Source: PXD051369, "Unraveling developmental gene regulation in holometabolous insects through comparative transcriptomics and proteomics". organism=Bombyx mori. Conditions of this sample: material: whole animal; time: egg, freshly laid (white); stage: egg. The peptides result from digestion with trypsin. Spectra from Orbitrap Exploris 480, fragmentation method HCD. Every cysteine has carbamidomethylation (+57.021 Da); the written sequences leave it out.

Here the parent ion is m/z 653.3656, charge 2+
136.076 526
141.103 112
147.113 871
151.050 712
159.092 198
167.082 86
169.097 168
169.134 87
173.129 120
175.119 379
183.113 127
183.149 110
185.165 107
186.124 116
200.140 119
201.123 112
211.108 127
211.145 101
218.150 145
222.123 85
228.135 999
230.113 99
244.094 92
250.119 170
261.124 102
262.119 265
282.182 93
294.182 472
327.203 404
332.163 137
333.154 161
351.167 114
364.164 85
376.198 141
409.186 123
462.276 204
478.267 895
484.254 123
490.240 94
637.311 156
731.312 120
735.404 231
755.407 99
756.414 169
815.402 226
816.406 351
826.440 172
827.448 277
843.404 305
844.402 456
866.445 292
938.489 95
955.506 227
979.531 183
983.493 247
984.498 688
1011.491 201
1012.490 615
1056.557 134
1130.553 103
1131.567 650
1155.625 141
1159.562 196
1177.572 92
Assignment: LNVLMGSIPYAK - firm
Modifications: none | Formula: C60H100N14O16S | Calculated mass: 1304.7162 Da | Bonds covered: 7 of 11 | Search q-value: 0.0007 | Source protein: Angiotensin-converting enzyme (A0A8R2LUS0) | Precursor neutral mass: 1304.717 Da
Explained peaks: 136.08 [immonium Y]; 147.11 [y1]; 200.14 [a2]; 201.12 [y2-NH3]; 211.11 [b2-NH3]; 218.15 [y2]; 228.14 [b2]; 327.20 [b3]; 332.16 [PYA internal]; 478.27 [y4]; 735.40 [y7]; 866.45 [y8]; 979.53 [y9]